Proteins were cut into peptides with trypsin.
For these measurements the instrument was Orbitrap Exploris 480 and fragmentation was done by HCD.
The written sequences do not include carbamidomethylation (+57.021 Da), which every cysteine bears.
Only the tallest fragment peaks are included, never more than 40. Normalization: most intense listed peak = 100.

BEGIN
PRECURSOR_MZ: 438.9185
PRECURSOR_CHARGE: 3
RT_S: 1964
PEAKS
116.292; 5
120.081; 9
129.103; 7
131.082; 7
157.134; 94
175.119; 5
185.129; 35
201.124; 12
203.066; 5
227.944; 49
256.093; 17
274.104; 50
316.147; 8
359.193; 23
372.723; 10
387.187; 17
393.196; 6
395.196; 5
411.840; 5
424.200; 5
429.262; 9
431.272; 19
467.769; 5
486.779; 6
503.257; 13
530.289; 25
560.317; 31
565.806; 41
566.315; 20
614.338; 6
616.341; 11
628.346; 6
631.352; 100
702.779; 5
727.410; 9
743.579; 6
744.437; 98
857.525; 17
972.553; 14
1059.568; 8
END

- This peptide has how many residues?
  Length: 12 residues.

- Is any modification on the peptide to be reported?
  No reportable modification.

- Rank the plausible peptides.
  ALASDILAEQRK (prob. 99%)

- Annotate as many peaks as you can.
  431.27 [y3], 560.32 [y4], 631.35 [y5], 744.44 [y6], 372.72 [y6^2], 857.53 [y7], 429.26 [y7^2], 972.55 [y8], 486.78 [y8^2], 1059.57 [y9], 530.29 [y9^2], 565.81 [y10^2], 185.13 [b2], 129.10 [y1-18], 614.34 [y5-17], 727.41 [y6-17], 157.13 [a2], 203.07 [internal SD], 256.09 [internal ASD-18], 274.10 [internal ASD], 387.19 [internal LASD]

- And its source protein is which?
  Ribosyldihydronicotinamide dehydrogenase [quinone] (GW7_11751, G5BKE9, Heterocephalus glaber), residues 84 to 95 (shared; other genes: 1).

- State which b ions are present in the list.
  b2.

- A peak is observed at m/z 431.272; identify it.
  The ion y3 gives the peak at m/z 431.272; it corresponds to the last 3 residues (QRK), charge 1+.